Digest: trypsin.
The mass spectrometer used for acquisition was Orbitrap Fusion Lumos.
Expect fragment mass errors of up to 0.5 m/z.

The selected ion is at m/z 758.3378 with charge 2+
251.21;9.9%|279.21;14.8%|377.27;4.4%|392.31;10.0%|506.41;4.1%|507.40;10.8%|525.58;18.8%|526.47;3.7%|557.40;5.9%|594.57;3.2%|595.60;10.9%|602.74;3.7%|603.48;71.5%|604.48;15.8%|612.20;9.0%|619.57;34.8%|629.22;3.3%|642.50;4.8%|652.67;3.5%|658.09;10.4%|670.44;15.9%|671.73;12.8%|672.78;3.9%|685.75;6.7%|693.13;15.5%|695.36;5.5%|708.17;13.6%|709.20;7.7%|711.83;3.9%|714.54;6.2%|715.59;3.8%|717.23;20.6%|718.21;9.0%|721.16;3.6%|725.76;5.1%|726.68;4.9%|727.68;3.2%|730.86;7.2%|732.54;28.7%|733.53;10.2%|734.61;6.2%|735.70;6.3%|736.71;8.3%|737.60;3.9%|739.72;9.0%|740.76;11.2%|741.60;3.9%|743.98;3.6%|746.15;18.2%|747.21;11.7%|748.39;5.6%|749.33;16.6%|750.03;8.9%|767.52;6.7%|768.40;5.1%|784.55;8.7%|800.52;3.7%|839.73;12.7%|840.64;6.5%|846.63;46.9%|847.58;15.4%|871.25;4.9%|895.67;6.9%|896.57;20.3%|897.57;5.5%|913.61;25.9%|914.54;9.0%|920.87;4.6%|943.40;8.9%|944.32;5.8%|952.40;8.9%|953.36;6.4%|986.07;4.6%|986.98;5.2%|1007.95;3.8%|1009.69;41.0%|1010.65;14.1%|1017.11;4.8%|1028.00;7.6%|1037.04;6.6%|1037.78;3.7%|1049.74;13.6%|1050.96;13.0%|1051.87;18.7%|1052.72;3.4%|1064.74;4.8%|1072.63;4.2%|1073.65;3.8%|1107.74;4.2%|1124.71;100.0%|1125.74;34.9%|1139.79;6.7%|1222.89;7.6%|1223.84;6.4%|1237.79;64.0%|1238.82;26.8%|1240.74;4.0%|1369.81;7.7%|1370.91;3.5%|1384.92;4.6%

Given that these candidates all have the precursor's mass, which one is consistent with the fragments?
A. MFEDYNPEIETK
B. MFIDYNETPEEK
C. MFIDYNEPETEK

Answer C: MFIDYNEPETEK. Matching the b and y ions to the spectrum gives 10 for A, 17 for B and 20 for C.

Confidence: 0.99
Labelled peaks: y3 (377.27) | y4 (506.41) | y5 (603.48) | y6 (732.54) | y7 (846.63) | y8 (1009.69) | y9 (1124.71) | y10 (1237.79) | y10^2 (619.57) | y11 (1384.92) | y11^2 (693.13) | b2 (279.21) | b3 (392.31) | b4 (507.40) | b5 (670.44) | b6 (784.55) | b7 (913.61) | b8 (1010.65) | b9 (1139.79) | b10 (1240.74) | b11 (1369.81) | y6-H2O (714.54) | y9-NH3 (1107.74) | b6-NH3 (767.52) | b7-H2O (895.67) | b7-NH3 (896.57) | a2 (251.21) | a5 (642.50) | y5+i (604.48) | y6+i (733.53) | y7+i (847.58) | b7-NH3+i (897.57) | b7+i (914.54) | y9+i (1125.74) | y10+i (1238.82) | b11+i (1370.91)